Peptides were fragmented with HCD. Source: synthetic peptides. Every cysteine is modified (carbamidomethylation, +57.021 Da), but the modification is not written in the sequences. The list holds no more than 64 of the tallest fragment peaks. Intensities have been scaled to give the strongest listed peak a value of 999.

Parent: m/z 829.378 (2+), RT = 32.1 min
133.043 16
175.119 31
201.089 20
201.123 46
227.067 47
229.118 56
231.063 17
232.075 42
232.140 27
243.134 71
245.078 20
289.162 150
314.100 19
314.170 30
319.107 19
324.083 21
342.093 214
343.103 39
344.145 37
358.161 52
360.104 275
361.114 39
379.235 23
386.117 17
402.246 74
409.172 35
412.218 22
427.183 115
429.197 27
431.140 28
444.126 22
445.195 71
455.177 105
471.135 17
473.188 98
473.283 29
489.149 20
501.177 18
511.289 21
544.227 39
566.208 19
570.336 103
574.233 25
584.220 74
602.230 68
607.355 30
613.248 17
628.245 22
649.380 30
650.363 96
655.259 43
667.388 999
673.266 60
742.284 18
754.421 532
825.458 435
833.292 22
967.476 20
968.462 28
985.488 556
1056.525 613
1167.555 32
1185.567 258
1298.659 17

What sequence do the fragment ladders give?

Precursor at m/z 829.378 and 2+, hence neutral mass 1656.741 Da.

y series, C-terminal residue first, counted from water plus a proton (19.018):
y1 175.119: +156.101 = R
y2 232.140: +57.021 = G
y3 289.162: +57.022 = G
y4 402.246: +113.084 = L/I
y5 473.283: +71.037 = A
y6 570.336: +97.053 = P
y7 667.388: +97.052 = P
y8 754.421: +87.033 = S
y9 825.458: +71.037 = A
y10 985.488: +160.030 = C(+57.02)
y11 1056.525: +71.037 = A
y12 1185.567: +129.042 = E
y13 1298.659: +113.092 = L/I
Last y -> MH+ (whole peptide): 359.09 = an unread stretch

In the b series, reading runs from the N-terminus and begins at a proton (1.007):
b2 245.078: +244.071 = a gap that could be D + E, or M(+15.99) + P
b3 360.104: +115.026 = D
b4 473.188: +113.084 = L/I
b5 602.230: +129.042 = E
b6 673.266: +71.036 = A
b7 833.292: +160.026 = C(+57.02)

These steps get as far as [244.071 Da]DLEACASPPALGGR, leaving the gaps open. Each L may be isoleucine.

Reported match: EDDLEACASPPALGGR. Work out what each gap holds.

244.071 Da is ED, whose residues add up to 244.070.
Peptide mass: 1656.741 Da (calculated).

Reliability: 0.99
Marked peaks: y1 175.119 | y2 232.140 | y3 289.162 | y4 402.246 | y5 473.283 | y6 570.336 | y7 667.388 | y8 754.421 | y9 825.458 | y10 985.488 | y11 1056.525 | y12 1185.567 | y13 1298.659 | b2 245.078 | b3 360.104 | b4 473.188 | b5 602.230 | b6 673.266 | b7 833.292 | y7-NH3 650.363 | y10-H2O 967.476 | y10-NH3 968.462 | y12-H2O 1167.555 | b2-H2O 227.067 | b3-H2O 342.093 | b4-H2O 455.177 | b5-H2O 584.220 | b6-H2O 655.259 | a4 445.195 | a5 574.233 | internal-DL-CO 201.123 | internal-DL 229.118 | internal-DD 231.063 | internal-AC 232.075 | internal-LE 243.134 | internal-LEA 314.170 | internal-CAS 319.107 | internal-DDL 344.145 | internal-DLE 358.161 | internal-PPAL 379.235 | internal-DLEA 429.197 | C(cam) immonium 133.043